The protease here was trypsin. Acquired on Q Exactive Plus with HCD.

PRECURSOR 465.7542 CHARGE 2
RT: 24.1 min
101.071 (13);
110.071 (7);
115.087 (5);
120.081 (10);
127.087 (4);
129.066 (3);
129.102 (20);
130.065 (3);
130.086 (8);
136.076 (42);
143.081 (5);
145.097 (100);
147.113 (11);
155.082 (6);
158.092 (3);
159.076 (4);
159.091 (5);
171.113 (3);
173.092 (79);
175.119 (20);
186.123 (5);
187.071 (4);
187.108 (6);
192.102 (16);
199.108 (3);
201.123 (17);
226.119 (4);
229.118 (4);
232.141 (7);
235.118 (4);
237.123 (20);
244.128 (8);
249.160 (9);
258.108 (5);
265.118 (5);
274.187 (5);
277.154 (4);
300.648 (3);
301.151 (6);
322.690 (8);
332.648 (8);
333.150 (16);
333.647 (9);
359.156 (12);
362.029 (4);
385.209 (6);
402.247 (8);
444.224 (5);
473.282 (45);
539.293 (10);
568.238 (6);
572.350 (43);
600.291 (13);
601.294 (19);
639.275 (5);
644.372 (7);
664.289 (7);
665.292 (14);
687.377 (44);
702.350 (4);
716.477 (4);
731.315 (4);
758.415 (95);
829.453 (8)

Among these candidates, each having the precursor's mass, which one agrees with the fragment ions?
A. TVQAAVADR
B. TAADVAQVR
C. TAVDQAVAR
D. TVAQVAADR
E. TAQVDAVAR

B, i.e. TAADVAQVR. The counts of b and y ions that match are 3 for A, 11 for B, 4 for C, 3 for D and 5 for E.

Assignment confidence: very high
Fragment annotation:
  101.07 immonium Q
  115.09 internal-AA-CO
  143.08 internal-AA
  145.10 a2+
  155.08 b2-H2O+
  158.09 y1-NH3+
  159.08 internal-AD-CO
  171.11 internal-VA
  173.09 b2+
  175.12 y1+
  187.07 internal-AD
  226.12 b3-H2O+
  244.13 b3+
  258.11 internal-AAD
  274.19 y2+
  359.16 b4+
  402.25 y3+
  473.28 y4+
  572.35 y5+
  687.38 y6+
  758.42 y7+
  829.45 y8+